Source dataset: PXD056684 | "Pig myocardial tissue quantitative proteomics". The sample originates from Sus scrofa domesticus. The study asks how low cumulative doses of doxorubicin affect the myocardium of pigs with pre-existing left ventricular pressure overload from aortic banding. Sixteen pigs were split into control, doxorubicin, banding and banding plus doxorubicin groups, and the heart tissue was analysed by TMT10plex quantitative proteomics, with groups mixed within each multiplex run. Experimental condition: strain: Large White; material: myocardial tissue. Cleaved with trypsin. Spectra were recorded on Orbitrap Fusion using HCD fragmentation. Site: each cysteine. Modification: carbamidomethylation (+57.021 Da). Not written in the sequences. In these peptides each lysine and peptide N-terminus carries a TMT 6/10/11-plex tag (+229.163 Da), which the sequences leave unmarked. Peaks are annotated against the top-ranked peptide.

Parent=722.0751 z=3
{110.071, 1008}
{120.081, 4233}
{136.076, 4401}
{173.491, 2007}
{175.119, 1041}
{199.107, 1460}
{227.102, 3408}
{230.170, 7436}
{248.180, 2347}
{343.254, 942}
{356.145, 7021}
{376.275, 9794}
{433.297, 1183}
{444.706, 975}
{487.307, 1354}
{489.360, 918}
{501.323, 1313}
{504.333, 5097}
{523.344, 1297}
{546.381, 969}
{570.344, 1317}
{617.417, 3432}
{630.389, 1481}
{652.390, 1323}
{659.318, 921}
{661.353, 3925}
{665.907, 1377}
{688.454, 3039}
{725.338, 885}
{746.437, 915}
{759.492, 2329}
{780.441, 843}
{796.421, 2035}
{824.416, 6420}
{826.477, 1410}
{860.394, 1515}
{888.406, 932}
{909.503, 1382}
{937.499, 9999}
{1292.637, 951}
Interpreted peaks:
m/z 937.499: b6
m/z 376.275: y1
m/z 230.170: intact tag
m/z 356.145: PEE internal
m/z 824.416: b5
m/z 504.333: y2
m/z 136.076: immonium Y
m/z 661.353: b4
m/z 617.417: y3
m/z 227.102: PE internal
m/z 688.454: y4
m/z 759.492: y5
m/z 796.421: a5
m/z 199.107: PE-CO internal
m/z 909.503: a6
m/z 487.307: y2-NH3
m/z 501.323: b3
m/z 1292.637: b9
Proposed peptide: TGLCYLPEELAALQK [0.99]
Mods: only the fixed ones; Calculated mass: 2163.2015 Da; Intensity explained: 71%; Cleavages seen: 10 of 14; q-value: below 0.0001; Precursor neutral mass: 2163.203 Da